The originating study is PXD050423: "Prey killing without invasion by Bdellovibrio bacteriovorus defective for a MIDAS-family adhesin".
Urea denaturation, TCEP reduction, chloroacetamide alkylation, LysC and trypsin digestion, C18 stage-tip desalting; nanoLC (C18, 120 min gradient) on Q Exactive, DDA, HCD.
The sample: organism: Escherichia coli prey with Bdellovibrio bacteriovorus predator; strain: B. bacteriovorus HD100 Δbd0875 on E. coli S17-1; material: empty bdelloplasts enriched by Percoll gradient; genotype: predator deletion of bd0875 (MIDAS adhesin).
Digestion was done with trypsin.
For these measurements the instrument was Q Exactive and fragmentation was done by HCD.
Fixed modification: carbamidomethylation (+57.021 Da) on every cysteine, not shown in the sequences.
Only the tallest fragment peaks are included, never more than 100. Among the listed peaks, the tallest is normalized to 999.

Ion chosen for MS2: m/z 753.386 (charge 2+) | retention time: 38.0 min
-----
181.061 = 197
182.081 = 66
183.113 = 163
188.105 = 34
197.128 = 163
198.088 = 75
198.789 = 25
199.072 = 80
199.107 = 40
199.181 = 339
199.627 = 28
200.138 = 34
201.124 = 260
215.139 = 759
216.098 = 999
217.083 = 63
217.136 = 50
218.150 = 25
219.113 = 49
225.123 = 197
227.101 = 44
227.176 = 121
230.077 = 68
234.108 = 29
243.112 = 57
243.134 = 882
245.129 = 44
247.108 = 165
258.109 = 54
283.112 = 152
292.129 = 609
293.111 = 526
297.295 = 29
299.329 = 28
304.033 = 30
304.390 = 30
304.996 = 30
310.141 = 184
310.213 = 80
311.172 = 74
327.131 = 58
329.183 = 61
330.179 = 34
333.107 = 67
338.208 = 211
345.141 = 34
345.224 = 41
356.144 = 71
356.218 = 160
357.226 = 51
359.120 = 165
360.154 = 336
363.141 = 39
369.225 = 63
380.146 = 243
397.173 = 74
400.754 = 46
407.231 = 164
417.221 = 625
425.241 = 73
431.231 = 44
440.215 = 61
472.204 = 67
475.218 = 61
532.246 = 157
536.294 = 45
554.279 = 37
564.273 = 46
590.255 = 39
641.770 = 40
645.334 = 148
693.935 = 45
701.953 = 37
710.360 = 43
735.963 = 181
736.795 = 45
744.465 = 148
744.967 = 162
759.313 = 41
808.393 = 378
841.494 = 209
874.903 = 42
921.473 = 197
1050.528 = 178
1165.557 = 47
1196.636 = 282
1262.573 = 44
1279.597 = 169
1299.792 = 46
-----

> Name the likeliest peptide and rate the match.
IINDELYLDGNAR
Chance of being right: 0.99

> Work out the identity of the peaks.
m/z 199.181: a2
m/z 227.176: b2
m/z 417.221: y4
m/z 532.246: y5
m/z 645.334: y6
m/z 808.393: y7
m/z 921.473: y8
m/z 1050.528: y9
m/z 1165.557: y10
m/z 1262.573: y11-NH3
m/z 1279.597: y11